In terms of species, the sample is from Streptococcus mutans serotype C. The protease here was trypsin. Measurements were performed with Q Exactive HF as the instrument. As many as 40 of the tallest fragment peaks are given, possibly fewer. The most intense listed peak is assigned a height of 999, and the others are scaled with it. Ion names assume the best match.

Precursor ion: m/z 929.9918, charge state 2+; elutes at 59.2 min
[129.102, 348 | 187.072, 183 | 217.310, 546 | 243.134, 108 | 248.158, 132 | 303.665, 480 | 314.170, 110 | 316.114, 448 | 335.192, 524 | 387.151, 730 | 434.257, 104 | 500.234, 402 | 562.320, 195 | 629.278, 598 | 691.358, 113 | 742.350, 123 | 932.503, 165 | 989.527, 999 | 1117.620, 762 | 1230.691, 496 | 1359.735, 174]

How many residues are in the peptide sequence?
Length: 19 residues.

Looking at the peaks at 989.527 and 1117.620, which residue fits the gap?
Subtraction gives 128.093, which matches the residue mass of lysine (K) (128.095).

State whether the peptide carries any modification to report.
Nope.

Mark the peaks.
y1-H2O 129.102, b2 187.072, internal LE 243.134, y2 248.158, internal EAL 314.170, b3 316.114, y3 335.192, b4 387.151, y4 434.257, b5 500.234, y6 562.320, b6 629.278, y7 691.358, b7 742.350, y10 932.503, y11 989.527, y12 1117.620, y13 1230.691, y14 1359.735

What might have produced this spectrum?
- DAEALEIKGGAIEGAVSTK: firm, 99%